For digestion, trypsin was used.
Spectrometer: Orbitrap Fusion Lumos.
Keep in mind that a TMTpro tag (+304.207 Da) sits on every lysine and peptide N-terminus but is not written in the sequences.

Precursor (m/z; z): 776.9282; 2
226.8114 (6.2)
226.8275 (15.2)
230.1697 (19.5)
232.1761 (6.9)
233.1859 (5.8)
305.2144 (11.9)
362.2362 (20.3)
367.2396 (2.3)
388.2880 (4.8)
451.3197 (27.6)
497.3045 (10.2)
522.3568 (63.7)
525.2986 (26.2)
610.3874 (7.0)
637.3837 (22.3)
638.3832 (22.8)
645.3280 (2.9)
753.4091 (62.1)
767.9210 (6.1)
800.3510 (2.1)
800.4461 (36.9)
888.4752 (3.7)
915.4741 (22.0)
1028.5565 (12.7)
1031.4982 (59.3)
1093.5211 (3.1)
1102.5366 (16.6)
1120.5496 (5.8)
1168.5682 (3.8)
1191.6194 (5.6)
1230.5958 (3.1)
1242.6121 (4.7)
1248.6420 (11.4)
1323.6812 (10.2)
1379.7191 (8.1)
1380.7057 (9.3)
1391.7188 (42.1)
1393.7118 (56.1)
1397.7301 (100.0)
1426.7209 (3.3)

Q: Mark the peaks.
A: y1 +K at 451.3197; y2 +A at 522.3568; y3 +D at 637.3837; y4 +Y at 800.4461; y5 +D at 915.4741; y6 +L at 1028.5565; y7 +Y at 1191.6194; b1 +G at 362.2362; b2 +Y at 525.2986; b3 +L at 638.3832; b4 +D at 753.4091; b6 +YD at 1031.4982; b7 +A at 1102.5366; a2 at 497.3045; a3 at 610.3874; parent-H2O++ at 767.9210; cleaved tag at 305.2144

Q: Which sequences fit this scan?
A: GYLDYDAK - confident

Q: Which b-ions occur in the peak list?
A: b1, b2, b3, b4, b6 and b7.

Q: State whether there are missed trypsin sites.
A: No missed cleavages.

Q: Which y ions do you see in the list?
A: y1, y2, y3, y4, y5, y6 and y7.